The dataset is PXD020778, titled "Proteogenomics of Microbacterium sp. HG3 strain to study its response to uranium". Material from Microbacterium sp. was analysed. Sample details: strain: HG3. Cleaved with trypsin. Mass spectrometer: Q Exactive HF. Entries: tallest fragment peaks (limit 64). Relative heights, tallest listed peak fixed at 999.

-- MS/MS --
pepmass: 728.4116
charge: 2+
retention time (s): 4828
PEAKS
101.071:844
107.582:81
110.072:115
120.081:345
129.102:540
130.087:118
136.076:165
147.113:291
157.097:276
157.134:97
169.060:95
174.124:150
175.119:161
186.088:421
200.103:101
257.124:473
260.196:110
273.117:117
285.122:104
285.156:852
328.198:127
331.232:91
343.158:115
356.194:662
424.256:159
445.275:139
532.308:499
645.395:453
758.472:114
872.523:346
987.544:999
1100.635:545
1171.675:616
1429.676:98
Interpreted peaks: immonium Q 101.071 | a2 129.102 | y1-NH3 130.087 | y1 147.113 | b2 157.097 | GQ internal 186.088 | QA internal 200.103 | GQA internal 257.124 | y2 260.196 | b3 285.156 | a4 328.198 | y3 331.232 | b4 356.194 | y4 445.275 | y5 532.308 | y6 645.395 | y7 758.472 | y8 872.523 | y9 987.544 | y10 1100.635 | y11 1171.675
First choice: VGQAIDNLLSNAIK (99%)
Molecular formula: C63H110N18O21 | Monoisotopic mass: 1454.8093 Da | Explained intensity: 83% | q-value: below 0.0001 | Measured neutral mass: 1454.809 Da | Order taken from the database: V1-G2